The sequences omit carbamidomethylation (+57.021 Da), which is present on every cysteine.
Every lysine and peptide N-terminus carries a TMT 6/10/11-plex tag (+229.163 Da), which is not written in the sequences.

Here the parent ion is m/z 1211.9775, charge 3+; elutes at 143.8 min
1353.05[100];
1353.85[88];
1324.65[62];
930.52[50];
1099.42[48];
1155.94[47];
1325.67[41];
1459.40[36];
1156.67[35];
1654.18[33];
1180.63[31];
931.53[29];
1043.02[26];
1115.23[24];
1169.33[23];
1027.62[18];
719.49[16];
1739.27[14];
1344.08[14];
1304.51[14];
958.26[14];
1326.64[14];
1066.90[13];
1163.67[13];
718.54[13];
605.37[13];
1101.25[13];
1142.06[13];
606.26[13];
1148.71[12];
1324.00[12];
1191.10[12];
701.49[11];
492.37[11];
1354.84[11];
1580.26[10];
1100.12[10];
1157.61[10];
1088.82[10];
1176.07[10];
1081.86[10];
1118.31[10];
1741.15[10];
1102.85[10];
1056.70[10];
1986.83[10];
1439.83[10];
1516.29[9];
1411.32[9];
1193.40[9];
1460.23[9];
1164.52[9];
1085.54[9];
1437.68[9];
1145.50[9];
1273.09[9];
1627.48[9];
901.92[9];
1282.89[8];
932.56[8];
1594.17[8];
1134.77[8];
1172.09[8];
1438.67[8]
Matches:
- VYLLPDGREEGAGGSAGGPALLPAEGAVFLTTYR (0.90)
Error: +1.8 ppm
Intensity explained: 40%
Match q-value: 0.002
Protein match: Myotubularin-related protein 5 (SBF1, O95248)
Position in protein: 903-936
Taxon: Homo sapiens
Neutral mass: 3632.911 Da
Order not fixed by the main ion series: P5-D6, G7-G11, A12-L21, P23-A24, G26-R34
Matched peaks:
1353.05[100] = y28(2+);
1353.85[88] = ?;
1324.65[62] = y12;
930.52[50] = ?;
1099.42[48] = b21(2+);
1155.94[47] = b22(2+);
1325.67[41] = y12 M+1;
1459.40[36] = ?;
1156.67[35] = y10;
1654.18[33] = ?;
1180.63[31] = ?;
931.53[29] = ?;
1043.02[26] = ?;
1115.23[24] = ?;
1169.33[23] = ?;
1027.62[18] = y9;
719.49[16] = y13(2+);
1739.27[14] = ?;
1344.08[14] = ?;
1304.51[14] = b25(2+);
958.26[14] = ?;
1326.64[14] = ?;
1066.90[13] = ?;
1163.67[13] = ?;
718.54[13] = b4;
605.37[13] = b3;
1101.25[13] = ?;
1142.06[13] = ?;
606.26[13] = ?;
1148.71[12] = ?;
1324.00[12] = ?;
1191.10[12] = ?;
701.49[11] = b10(2+) or b4-NH3;
492.37[11] = b2;
1354.84[11] = ?;
1580.26[10] = ?;
1100.12[10] = ?;
1157.61[10] = y10 M+1;
1088.82[10] = y23(2+);
1176.07[10] = ?;
1081.86[10] = ?;
1118.31[10] = ?;
1741.15[10] = ?;
1102.85[10] = y33(3+);
1056.70[10] = ?;
1986.83[10] = ?;
1439.83[10] = ?;
1516.29[9] = ?;
1411.32[9] = ?;
1193.40[9] = ?;
1460.23[9] = ?;
1164.52[9] = ?;
1085.54[9] = ?;
1437.68[9] = y13;
1145.50[9] = ?;
1273.09[9] = ?;
1627.48[9] = ?;
901.92[9] = ?;
1282.89[8] = ?;
932.56[8] = ?;
1594.17[8] = ?;
1134.77[8] = ?;
1172.09[8] = ?;
1438.67[8] = y13 M+1

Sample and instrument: organism=Homo sapiens. Conditions of this sample: fraction: 18. enzyme=trypsin. These are CID spectra acquired on Orbitrap Fusion Lumos. The fragment scans are low resolution (about ±0.5 m/z).